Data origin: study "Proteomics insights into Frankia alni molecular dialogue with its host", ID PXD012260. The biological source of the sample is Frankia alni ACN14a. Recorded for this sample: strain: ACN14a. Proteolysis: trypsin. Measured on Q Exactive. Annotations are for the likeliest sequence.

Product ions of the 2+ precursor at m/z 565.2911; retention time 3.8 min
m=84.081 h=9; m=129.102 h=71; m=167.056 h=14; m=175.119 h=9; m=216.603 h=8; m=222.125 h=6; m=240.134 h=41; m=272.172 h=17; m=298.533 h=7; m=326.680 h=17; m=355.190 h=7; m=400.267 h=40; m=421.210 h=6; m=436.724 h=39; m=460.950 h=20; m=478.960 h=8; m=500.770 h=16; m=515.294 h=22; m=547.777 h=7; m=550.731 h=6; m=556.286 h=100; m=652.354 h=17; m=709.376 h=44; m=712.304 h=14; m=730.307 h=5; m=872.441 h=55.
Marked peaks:
- 175.119: y1 +R
- 272.172: y2 +P
- 400.267: y3 +K
- 515.294: y4 +D
- 652.354: y5 +H
- 326.680: y5²⁺
- 709.376: y6 +G
- 355.190: y6²⁺
- 872.441: y7 +Y
- 436.724: y7²⁺
- 500.770: y8²⁺ +K
- 421.210: b3 +EKY
- 240.134: b2-H2O
- 712.304: b6-H2O
- 556.286: prec-H2O²⁺
- 84.081: immonium K-NH3
Interpretation: EKYGHDKPR
Reliability: 99%
Other contenders: n/a
PTMs: none | Error: +0.0 ppm